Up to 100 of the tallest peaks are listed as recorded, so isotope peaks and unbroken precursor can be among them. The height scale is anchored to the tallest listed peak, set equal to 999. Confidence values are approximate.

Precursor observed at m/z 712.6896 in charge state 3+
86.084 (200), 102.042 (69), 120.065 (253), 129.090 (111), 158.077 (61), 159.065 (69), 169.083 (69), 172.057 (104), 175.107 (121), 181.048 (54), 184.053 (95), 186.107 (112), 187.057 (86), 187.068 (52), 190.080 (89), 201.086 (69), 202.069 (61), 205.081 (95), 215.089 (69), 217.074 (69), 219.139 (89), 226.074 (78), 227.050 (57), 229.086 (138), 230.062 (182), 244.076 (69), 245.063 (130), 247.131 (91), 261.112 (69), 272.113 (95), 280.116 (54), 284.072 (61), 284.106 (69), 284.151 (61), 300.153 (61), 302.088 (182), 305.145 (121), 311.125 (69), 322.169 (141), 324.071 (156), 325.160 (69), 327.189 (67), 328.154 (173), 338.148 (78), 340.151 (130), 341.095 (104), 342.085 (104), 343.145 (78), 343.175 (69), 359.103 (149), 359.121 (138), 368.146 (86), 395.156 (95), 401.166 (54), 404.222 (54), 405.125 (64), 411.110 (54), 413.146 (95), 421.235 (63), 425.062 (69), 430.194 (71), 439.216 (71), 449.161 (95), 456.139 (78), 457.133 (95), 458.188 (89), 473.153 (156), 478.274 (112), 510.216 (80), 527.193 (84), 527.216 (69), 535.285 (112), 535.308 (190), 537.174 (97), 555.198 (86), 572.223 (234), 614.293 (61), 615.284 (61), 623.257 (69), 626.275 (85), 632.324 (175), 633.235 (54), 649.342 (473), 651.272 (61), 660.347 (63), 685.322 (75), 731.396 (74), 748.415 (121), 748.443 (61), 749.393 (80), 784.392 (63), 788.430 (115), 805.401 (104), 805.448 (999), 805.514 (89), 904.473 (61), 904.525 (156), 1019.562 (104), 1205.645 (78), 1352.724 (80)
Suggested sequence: NDENVLVFGEDVGVNGGVFR (confidence 90%)
Elemental formula: C93H142N26O32; Error: +8.7 ppm; Explained intensity: 27%; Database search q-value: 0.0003; Protein's organism: Bacillus subtilis; Measured neutral mass: 2135.047 Da; Order not shown by the fragments: N1-E3, N4-V5, F8-V12, G17-R20
Fragment annotation: 478.274 is y_4, 535.308 is y_5, 649.342 is y_6, 748.415 is y_7, 805.448 is y_8, 359.121 is b_3, 572.223 is b_5, 685.322 is b_6, 784.392 is b_7, 404.222 is y_3-NH3, 632.324 is y_6-NH3, 731.396 is y_7-NH3, 456.139 is b_4-NH3, 555.198 is b_5-NH3

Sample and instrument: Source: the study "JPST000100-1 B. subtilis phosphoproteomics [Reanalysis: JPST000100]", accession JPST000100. Species: Bacillus subtilis. The sample: extract: phosphopeptide enrichment. For digestion, trypsin was used. Instrument used: TripleTOF 5600.